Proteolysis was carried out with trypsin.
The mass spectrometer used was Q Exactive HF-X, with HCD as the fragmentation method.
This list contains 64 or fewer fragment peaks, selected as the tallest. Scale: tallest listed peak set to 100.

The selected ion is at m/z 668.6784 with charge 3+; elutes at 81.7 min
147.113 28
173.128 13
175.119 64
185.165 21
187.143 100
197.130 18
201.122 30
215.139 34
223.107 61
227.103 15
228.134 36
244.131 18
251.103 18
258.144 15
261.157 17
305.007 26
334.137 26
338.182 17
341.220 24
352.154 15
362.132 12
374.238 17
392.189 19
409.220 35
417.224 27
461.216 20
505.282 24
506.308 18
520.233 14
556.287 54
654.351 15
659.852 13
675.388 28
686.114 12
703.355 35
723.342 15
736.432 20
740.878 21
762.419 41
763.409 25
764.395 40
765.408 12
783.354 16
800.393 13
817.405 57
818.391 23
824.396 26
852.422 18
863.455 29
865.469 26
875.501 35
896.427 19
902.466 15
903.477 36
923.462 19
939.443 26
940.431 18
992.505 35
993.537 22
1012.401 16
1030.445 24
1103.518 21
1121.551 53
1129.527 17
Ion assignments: y1 = 147.113; y2 = 261.157; y3 = 374.238; y4 = 505.282; y6 = 675.388; y7 = 762.419; y8 = 875.501; b2 = 197.130; b7 = 654.351; b10 = 1030.445; b11 = 1129.527; y2-NH3 = 244.131; b9-H2O = 852.422
Matches: {"VPGGTLEESC[+57.0215]VLSGIMLNK": "high"}
Modifications: carbamidomethylation on C10
Theoretical neutral mass: 2003.0067 Da
Share of listed intensity explained: 18%
Backbone bonds with an ion: 10 of 18
Neutral mass: 2003.013 Da
Stretches of unproven order: V1-P2, G3-E7, E8-C10, G14-I15